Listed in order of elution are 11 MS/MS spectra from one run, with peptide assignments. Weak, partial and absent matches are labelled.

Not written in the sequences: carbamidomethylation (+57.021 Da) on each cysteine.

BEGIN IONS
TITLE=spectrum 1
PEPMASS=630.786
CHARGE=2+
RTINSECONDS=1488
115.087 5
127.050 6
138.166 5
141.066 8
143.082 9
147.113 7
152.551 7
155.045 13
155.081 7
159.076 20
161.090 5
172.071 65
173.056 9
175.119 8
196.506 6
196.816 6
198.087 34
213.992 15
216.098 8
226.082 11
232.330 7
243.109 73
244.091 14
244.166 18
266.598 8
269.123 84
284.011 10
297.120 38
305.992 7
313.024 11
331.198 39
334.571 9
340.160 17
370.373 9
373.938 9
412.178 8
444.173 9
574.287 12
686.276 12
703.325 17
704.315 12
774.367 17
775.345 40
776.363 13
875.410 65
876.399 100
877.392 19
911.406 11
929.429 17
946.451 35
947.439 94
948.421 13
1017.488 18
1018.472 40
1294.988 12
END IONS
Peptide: GNAAATAEEN[+0.9840]SPK
How sure: 95%
Chemical formula: C50H81N15O23; Calculated mass: 1259.5630 Da; Measured neutral mass: 1259.557 Da
Labelled peaks:
AA-CO internal 115.087
AA internal 143.082
y1 147.113
b2-NH3 155.045
b2 172.071
b3-NH3 226.082
b3 243.109
y2 244.166
b4-NH3 297.120
y3 331.198
y6 704.315
y7 775.345
y8 876.399
y9-H2O 929.429
y9 947.439
y10 1018.472

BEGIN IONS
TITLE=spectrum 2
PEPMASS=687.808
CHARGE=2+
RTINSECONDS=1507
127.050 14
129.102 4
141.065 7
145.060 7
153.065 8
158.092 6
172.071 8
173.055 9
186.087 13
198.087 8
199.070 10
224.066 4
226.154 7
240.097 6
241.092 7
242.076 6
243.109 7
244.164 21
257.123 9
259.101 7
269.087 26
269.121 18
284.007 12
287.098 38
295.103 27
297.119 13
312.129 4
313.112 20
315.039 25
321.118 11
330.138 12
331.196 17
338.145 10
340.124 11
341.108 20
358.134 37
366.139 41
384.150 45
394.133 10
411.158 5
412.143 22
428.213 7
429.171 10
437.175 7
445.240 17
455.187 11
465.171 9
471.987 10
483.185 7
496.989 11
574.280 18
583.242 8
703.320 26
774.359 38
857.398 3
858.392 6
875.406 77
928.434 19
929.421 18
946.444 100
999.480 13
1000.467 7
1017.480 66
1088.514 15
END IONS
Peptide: N[+0.9840]GNAAATAEENSPK
How sure: 75%
Runners-up: NGN[+0.9840]AAATAEENSPK (20%)
Measured neutral mass: 1373.601 Da
Labelled peaks, taking the likeliest candidate:
y1-H2O 129.102
a2 145.060
NA-CO internal 158.092
GN internal 172.071
b2 173.055
NA internal 186.087
y2-H2O 226.154
GNA internal 243.109
y2 244.164
NAA internal 257.123
a3 259.101
b3-H2O 269.087
b3 287.098
a4 330.138
y3 331.196
b4-H2O 340.124
b4-NH3 341.108
b4 358.134
b5-H2O 411.158
b5-NH3 412.143
y4-NH3 428.213
b5 429.171
y4 445.240
b6-NH3 483.185
y5 574.280
b7-H2O 583.242
y6 703.320
y7 774.359
y8-H2O 857.398
y8 875.406
y9-H2O 928.434
y9-NH3 929.421
y9 946.444
y10 1017.480
y11 1088.514

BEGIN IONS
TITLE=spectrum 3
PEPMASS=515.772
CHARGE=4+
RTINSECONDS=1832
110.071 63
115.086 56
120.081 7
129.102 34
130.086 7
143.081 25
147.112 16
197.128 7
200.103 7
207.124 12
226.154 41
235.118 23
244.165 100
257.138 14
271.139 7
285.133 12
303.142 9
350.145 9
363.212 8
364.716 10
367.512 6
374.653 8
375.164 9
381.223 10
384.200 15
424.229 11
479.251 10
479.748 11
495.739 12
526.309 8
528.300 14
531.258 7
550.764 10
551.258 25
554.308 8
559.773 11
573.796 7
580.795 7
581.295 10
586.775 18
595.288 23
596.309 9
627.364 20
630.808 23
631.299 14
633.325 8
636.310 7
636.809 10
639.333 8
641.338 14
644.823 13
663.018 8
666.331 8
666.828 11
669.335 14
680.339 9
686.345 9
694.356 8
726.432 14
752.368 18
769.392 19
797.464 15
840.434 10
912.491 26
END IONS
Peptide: [+42.0106]-AICKRENPHDAVVFHPK
How sure: 90%
Chemical formula: C91H142N28O25S; Calculated mass: 2059.0422 Da; Measured neutral mass: 2059.059 Da
Labelled peaks:
imm(H) 110.071
imm(F) 120.081
y1-H2O 129.102
y1-NH3 130.086
y1 147.112
y2-H2O 226.154
y2 244.165
PHD internal 350.145
y3-H2O 363.212
y3 381.223
VFH internal 384.200
y4 528.300
y10++ 573.796
y5 627.364
y12-H2O++ 686.345
y6 726.432
y7 797.464
y8 912.491

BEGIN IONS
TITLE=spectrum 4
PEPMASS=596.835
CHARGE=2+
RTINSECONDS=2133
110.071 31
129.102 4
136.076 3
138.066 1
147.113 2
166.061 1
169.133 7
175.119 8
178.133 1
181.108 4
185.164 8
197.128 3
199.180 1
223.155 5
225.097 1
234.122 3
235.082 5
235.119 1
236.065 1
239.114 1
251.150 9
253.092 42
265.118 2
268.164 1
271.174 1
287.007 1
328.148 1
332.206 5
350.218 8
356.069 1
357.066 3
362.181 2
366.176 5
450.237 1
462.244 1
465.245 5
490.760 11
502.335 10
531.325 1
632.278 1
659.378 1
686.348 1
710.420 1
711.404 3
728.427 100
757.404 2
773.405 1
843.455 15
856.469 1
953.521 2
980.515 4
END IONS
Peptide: VLHDPETLLR
How sure: 99%
Chemical formula: C53H89N15O16; Calculated mass: 1191.6612 Da; Measured neutral mass: 1191.655 Da
Labelled peaks:
imm(H) 110.071
y1 175.119
a2 185.164
LH-CO internal 223.155
HD-CO internal 225.097
LH internal 251.150
HD internal 253.092
y2-NH3 271.174
PET internal 328.148
b3-H2O 332.206
b3 350.218
LHD internal 366.176
b4 465.245
y8++ 490.760
y4 502.335
y6-H2O 710.420
y6-NH3 711.404
y6 728.427
y7 843.455
y8 980.515

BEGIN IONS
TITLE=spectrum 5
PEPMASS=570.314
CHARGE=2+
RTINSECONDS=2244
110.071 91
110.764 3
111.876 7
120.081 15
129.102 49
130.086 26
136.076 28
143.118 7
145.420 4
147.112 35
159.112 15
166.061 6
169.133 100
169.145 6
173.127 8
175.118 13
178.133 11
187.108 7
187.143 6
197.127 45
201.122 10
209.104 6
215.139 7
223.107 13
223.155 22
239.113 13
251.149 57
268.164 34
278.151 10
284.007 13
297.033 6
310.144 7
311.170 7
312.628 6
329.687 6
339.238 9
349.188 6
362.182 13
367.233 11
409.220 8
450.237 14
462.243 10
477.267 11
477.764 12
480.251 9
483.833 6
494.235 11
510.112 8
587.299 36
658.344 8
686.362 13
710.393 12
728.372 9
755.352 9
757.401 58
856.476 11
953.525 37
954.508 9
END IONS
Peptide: SVPVAVHTAMK
How sure: 99%
Chemical formula: C50H86N14O14S; Calculated mass: 1138.6169 Da; Measured neutral mass: 1138.613 Da
Labelled peaks:
imm(H) 110.071
y1-H2O 129.102
y1-NH3 130.086
y1 147.112
a2 159.112
b2 187.108
PVA internal 268.164
y2 278.151
y3 349.188
VPVA internal 367.233
AVHT internal 409.220
y4 450.237
y9++ 477.267
y9++ iso1 477.764
y5 587.299
y6 686.362
y7 757.401
y8 856.476
y9 953.525

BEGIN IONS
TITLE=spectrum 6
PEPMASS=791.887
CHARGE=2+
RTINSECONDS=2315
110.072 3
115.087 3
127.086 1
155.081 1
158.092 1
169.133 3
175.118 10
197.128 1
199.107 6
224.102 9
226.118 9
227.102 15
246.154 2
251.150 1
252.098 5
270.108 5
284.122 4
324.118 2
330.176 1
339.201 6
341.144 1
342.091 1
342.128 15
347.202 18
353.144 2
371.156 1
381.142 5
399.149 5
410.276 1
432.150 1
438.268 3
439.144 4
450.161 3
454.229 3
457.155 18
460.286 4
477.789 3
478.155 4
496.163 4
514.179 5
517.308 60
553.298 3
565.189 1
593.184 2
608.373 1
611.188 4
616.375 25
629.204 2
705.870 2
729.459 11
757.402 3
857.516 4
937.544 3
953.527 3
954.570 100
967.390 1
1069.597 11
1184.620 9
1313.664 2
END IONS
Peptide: DGPEDDPQLVGITAR
How sure: 99%
Chemical formula: C66H107N19O26; Calculated mass: 1581.7635 Da; Measured neutral mass: 1581.759 Da
Labelled peaks:
GP-CO internal 127.086
GP internal 155.081
y1-NH3 158.092
y1 175.118
PE-CO internal 199.107
PQ internal 226.118
PE internal 227.102
y2 246.154
b3-H2O 252.098
b3 270.108
GPE internal 284.122
PED-H2O internal 324.118
y3-NH3 330.176
PQL internal 339.201
DPQ internal 341.144
PED internal 342.128
y3 347.202
a4 371.156
b4-H2O 381.142
b4 399.149
PQLV internal 438.268
DPQL internal 454.229
PEDD internal 457.155
y4 460.286
y9++ 477.789
b5-H2O 496.163
b5 514.179
y5 517.308
PQLVGI internal 608.373
b6-H2O 611.188
y6 616.375
b6 629.204
y7 729.459
y8 857.516
y9-NH3 937.544
y9 954.570
b9 967.390
y10 1069.597
y11 1184.620
y12 1313.664

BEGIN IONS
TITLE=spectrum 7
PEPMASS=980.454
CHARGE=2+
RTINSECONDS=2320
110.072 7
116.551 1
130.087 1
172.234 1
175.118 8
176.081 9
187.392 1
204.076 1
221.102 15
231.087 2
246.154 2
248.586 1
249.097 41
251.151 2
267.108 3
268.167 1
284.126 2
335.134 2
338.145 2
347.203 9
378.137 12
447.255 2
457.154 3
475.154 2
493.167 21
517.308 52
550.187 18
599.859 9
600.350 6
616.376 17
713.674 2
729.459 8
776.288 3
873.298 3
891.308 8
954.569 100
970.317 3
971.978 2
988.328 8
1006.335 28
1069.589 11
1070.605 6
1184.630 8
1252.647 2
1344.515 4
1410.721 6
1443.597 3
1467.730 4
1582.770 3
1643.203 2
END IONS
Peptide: [-17.0265]-QHEDGPEDDPQLVGITAR
How sure: 99%
Chemical formula: C82H126N24O32; Calculated mass: 1958.8970 Da; Measured neutral mass: 1958.893 Da
Labelled peaks:
imm(H) 110.072
y1 175.118
a2 221.102
b2-H2O 231.087
y2 246.154
b2 249.097
HE internal 267.108
y3 347.203
b3 378.137
PEDD internal 457.154
b4-H2O 475.154
b4 493.167
y5 517.308
b5 550.187
y6 616.376
y7 729.459
b7 776.288
b8-H2O 873.298
b8 891.308
y9 954.569
b9-H2O 988.328
b9 1006.335
y10 1069.589
y11 1184.630
y13 1410.721
b13 1443.597
y14 1467.730
y15 1582.770

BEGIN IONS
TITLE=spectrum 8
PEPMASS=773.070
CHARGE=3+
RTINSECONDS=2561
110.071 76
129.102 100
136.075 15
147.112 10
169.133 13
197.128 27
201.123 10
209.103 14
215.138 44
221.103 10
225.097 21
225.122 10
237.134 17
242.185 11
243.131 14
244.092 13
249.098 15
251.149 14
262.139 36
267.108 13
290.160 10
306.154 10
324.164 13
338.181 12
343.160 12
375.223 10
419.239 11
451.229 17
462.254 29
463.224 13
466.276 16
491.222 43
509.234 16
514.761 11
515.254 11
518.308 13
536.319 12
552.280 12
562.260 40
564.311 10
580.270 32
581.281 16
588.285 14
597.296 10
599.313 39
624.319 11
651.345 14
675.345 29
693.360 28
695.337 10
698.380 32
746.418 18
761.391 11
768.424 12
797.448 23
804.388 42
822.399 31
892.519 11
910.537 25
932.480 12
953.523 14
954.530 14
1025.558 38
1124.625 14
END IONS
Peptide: ELEHALEKNEVDLVVHSLKD
How sure: 99%
Chemical formula: C101H165N27O35; Calculated mass: 2316.1961 Da; Measured neutral mass: 2316.188 Da
Labelled peaks:
imm(H) 110.071
SL internal 201.123
HA internal 209.103
a2 215.138
HS internal 225.097
b2-H2O 225.122
VH internal 237.134
LK internal 242.185
b2 243.131
NE internal 244.092
EH-H2O internal 249.098
y2 262.139
EH internal 267.108
VHS-H2O internal 306.154
VHS internal 324.164
HSL internal 338.181
NEV internal 343.160
y3 375.223
LEHA internal 451.229
y4 462.254
HSLK internal 466.276
b4-H2O 491.222
b4 509.234
a5 552.280
b5-H2O 562.260
b5 580.270
b10-H2O++ 588.285
b10++ 597.296
y5 599.313
b6-H2O 675.345
b6 693.360
b12-H2O++ 695.337
y6 698.380
y7 797.448
b7-H2O 804.388
b7 822.399
y8-H2O 892.519
y8 910.537
b8-H2O 932.480
y9 1025.558
y10 1124.625

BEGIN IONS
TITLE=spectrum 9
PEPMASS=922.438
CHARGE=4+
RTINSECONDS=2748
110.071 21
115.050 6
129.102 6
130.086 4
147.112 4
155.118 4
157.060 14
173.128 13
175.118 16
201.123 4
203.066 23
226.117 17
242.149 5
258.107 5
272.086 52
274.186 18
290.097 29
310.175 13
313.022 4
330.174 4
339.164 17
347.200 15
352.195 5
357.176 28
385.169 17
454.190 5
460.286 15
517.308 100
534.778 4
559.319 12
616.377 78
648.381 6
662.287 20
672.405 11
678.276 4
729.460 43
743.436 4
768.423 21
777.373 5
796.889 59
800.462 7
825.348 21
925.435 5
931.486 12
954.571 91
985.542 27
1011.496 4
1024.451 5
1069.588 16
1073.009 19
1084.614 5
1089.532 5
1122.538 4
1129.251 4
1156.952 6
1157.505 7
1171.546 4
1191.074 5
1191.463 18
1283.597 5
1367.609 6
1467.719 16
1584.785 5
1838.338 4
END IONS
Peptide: SDSIQETMQATIHVPAQHEDGPEDDPQLVGITAR via the M+1 peak
How sure: 90%
Chemical formula: C154H245N45O58S; Calculated mass: 3684.7326 Da; Measured neutral mass: 3685.723 Da (M+1 peak)
Labelled peaks:
imm(H) 110.071
SI-CO internal 173.128
y1 175.118
SI internal 201.123
b2 203.066
PQ internal 226.117
IQ internal 242.149
QE internal 258.107
b3-H2O 272.086
b3 290.097
y3-NH3 330.174
y3 347.200
TIH internal 352.195
b4-H2O 385.169
y4 460.286
y5 517.308
y6 616.377
y7 729.460
y9 954.571
y10 1069.588
y20++ 1073.009
y21++ 1122.538
y22++ 1191.074

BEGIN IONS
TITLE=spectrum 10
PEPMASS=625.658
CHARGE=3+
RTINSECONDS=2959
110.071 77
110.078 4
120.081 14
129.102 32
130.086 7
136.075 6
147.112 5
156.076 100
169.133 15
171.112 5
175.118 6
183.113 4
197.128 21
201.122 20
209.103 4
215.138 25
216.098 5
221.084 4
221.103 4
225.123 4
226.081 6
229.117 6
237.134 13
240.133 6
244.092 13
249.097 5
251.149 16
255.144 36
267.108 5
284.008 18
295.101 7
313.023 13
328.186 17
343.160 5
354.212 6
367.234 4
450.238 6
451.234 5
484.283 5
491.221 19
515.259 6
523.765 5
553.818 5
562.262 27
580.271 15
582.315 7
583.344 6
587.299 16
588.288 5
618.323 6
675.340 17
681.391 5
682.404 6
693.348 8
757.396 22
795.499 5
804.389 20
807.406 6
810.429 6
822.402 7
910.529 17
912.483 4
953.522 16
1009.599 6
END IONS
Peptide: ELEHALEKNEVDLVVH via the M+1 peak
How sure: 90%
Chemical formula: C82H132N22O28; Calculated mass: 1872.9581 Da; Measured neutral mass: 1873.952 Da (M+1 peak)
Labelled peaks:
imm(H) 110.071
y1 156.076
EV-CO internal 201.122
HA internal 209.103
a2 215.138
NE-CO internal 216.098
b2-H2O 225.123
NE-H2O internal 226.081
EV internal 229.117
y2-H2O 237.134
NE internal 244.092
EH-H2O internal 249.097
y2 255.144
EH internal 267.108
VDL internal 328.186
NEV internal 343.160
y3 354.212
b4-H2O 491.221
b9-H2O++ 523.765
b5-H2O 562.262
b5 580.271
y5 582.315
b10-H2O++ 588.288
b6-H2O 675.340
y6 681.391
b6 693.348
b7-H2O 804.389
y14-H2O++ 807.406
y7 810.429
b7 822.402

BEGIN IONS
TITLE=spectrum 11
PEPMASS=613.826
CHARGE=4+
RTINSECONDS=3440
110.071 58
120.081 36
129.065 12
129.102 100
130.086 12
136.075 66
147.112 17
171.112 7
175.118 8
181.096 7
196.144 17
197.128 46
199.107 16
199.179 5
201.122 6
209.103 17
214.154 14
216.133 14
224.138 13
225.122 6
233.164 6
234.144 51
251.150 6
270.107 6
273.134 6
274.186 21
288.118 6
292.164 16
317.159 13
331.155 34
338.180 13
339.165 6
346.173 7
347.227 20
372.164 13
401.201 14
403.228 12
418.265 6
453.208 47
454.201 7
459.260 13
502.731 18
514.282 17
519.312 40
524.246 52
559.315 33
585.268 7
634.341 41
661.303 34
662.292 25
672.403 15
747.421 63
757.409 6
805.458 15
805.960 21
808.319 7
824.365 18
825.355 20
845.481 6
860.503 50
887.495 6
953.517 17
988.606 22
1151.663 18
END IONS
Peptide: GLQFEIIAMSTTGDKILDTALSK
How sure: 90%
Chemical formula: C108H182N26O36S; Calculated mass: 2451.2931 Da; Measured neutral mass: 2451.275 Da
Labelled peaks:
imm(F) 120.081
y1-H2O 129.102
y1-NH3 130.086
y1 147.112
b2 171.112
y4-NH3++ 201.122
y2-H2O 216.133
y2 234.144
DTA-H2O internal 270.107
DTA internal 288.118
y3 347.227
LDTA internal 401.201
y4 418.265
y5 519.312
y6 634.341
y7 747.421
y8 860.503
y9 988.606

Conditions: Sample origin: Homo sapiens. The peptide ions were fragmented by HCD.